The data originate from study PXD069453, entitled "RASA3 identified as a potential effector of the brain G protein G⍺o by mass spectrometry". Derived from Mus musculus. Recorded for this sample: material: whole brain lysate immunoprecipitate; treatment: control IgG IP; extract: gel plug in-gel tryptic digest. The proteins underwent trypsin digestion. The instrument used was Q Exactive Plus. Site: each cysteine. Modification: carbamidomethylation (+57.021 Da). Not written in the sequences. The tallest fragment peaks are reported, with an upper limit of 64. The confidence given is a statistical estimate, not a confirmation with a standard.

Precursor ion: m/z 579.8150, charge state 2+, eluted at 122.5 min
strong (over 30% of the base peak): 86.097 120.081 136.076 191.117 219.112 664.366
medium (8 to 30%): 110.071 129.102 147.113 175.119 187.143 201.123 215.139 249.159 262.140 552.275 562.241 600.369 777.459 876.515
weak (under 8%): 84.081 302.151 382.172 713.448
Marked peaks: imm. K-NH3 at 84.08 | imm. L/I at 86.10 | imm. F at 120.08 | y1-H2O at 129.10 | imm. Y at 136.08 | y1 at 147.11 | a2 at 191.12 | b2 at 219.11 | b3 at 382.17 | b5 at 552.28 | y6-CH4SO at 600.37 | y6 at 664.37 | y7-CH4SO at 713.45 | y7 at 777.46 | y8-CH4SO at 876.52
Top candidate: AFYLGSM(+15.99)LIK
Reliability: very high, 99%
Other candidates: none in contention
Chemical formula: C55H87N11O14S; Calculated mass: 1157.6155 Da; Precursor mass error: -0.0 ppm; Share of listed intensity explained: 83%; Bonds covered: 5 of 9; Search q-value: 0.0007; Source protein: Ankyrin repeat and sterile alpha motif domain-containing protein 1B (Anks1b, Q8BIZ1); Residues: 1063-1072; Taxon: Mus musculus; Neutral mass: 1157.615 Da